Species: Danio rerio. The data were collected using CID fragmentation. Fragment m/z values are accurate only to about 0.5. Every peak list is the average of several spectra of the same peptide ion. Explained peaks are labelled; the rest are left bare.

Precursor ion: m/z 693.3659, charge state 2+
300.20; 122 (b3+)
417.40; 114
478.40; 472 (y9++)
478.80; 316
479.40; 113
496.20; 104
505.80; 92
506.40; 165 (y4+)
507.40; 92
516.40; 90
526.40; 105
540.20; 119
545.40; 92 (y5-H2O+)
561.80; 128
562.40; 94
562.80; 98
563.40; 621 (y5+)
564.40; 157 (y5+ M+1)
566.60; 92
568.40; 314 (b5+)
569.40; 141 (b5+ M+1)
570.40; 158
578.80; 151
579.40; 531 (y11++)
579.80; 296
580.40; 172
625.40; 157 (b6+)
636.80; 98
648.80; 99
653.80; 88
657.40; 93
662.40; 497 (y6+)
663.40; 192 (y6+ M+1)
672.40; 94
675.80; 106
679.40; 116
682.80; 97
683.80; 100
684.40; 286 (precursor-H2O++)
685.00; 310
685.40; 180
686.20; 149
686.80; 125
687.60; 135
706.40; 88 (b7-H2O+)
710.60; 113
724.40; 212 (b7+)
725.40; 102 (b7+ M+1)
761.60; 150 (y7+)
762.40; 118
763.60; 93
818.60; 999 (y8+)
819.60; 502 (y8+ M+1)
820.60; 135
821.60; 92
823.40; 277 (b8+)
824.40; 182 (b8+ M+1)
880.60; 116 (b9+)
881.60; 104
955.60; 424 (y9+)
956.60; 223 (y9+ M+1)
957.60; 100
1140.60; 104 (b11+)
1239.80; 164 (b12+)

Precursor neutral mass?
Evaluating 2 × (m/z − 1.00728) gives 1384.717 Da.

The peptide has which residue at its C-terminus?
It is lysine (K).

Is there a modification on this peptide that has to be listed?
No, there is none to report.

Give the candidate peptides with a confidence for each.
#1 LDAMHGVVGPYVK [0.99]

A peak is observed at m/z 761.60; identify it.
The m/z 761.60 peak is y7+, meaning the last 7 residues (VVGPYVK), charge 1+.

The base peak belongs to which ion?
m/z 818.60 is y8+: the last 8 residues (GVVGPYVK), charge 1+.

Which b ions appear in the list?
b3, b5, b6, b7, b8, b9, b11 and b12.